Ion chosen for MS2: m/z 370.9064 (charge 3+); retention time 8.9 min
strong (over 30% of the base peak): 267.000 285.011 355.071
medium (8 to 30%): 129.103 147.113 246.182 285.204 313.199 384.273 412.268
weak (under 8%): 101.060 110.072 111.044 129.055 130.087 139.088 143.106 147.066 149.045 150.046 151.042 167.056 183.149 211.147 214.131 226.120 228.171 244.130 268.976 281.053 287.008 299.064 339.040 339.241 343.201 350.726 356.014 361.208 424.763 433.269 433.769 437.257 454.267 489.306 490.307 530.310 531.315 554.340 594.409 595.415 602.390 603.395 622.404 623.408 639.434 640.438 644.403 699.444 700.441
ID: RGVVPIKDVK
Estimated probability: 99%
Alternative assignments: none
Mods: none
From protein: Small ribosomal subunit protein bS16m (MRPS16, Q02608)
Protein positions: 57-66
Taxon: Saccharomyces cerevisiae
Precursor neutral mass: 1109.697 Da
Fragment assignments:
ion	m/z
y1-H2O	129.10
b4	412.27
b3	313.20
y2	246.18
y1	147.11
a4	384.27
a3	285.20
y1-NH3	130.09
y4	489.31
a6	594.41
y3	361.21
y6	699.44
internal PIKD	454.27
y5	602.39
b6	622.40
b2	214.13
y2-H2O	228.17
b8 2+	433.27
y3-H2O	343.20
internal PIK	339.24

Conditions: The analysed material came from Saccharomyces cerevisiae. Sample details: material: mitochondria; genotype: fmp40 deletion; method: Orbitrap Exploris 480, DDA positive mode. Digestion of the proteins employed trypsin. Peptides were fragmented with HCD.